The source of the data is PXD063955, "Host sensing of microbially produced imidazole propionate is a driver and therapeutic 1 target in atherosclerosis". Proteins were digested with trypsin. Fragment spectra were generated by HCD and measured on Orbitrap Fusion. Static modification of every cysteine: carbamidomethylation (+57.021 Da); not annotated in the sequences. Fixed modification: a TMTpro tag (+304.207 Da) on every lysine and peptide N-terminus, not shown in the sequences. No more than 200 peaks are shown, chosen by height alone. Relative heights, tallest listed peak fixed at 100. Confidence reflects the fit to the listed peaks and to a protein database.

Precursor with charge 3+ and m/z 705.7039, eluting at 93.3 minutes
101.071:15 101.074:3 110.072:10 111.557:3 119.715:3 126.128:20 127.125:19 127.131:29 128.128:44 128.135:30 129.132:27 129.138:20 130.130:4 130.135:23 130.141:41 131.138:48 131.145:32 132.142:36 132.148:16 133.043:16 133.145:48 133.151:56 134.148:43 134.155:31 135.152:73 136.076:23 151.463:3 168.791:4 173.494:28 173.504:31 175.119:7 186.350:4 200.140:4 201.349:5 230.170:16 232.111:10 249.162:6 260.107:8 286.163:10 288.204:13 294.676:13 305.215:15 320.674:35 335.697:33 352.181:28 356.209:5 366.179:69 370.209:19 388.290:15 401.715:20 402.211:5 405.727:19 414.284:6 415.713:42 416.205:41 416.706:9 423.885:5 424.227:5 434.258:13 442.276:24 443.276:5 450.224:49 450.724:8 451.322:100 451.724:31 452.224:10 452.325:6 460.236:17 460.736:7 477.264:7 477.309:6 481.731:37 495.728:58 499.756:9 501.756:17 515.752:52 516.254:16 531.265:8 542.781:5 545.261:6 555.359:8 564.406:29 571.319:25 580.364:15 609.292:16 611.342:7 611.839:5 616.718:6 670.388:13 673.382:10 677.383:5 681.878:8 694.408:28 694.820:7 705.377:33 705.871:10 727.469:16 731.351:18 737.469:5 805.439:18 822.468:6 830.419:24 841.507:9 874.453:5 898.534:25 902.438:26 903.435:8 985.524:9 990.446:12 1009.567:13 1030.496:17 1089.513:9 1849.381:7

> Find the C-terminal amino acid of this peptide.
K, lysine.

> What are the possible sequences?
EHCVCVQGNYIK (confidence 99%)

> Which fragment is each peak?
{"451.322": "y1", "135.152": "reporter", "366.179": "b3(2+)", "495.728": "b5(2+)", "133.151": "reporter", "131.138": "reporter", "133.145": "reporter", "128.128": "reporter", "134.148": "reporter", "415.713": "b4(2+)", "130.141": "reporter", "132.142": "reporter", "131.145": "reporter", "134.155": "reporter", "128.135": "reporter", "564.406": "y2", "127.131": "reporter", "129.132": "reporter", "898.534": "y5", "571.319": "b2", "830.419": "b4", "136.076": "immonium Y", "130.135": "reporter", "126.128": "reporter", "129.138": "reporter", "127.125": "reporter", "731.351": "b3", "132.148": "reporter", "133.043": "immonium C(cam)", "609.292": "b7(2+)", "727.469": "y3", "101.071": "immonium Q", "305.215": "tag ion", "1009.567": "y6-NH3", "434.258": "b1", "990.446": "b5", "110.072": "immonium H", "286.163": "b2(2+)", "1089.513": "b6", "841.507": "y4", "694.820": "b9(2+)", "452.325": "y1 13C", "545.261": "b6(2+)", "130.130": "reporter"}

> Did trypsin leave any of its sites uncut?
No missed sites.

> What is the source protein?
CTD small phosphatase-like protein 2 (Ctdspl2, Q8BG15), residues 376 to 387.

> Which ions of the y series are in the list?
y1, y2, y3, y4 and y5.

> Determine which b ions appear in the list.
b1, b2, b3, b4, b5, b6, b7 and b9.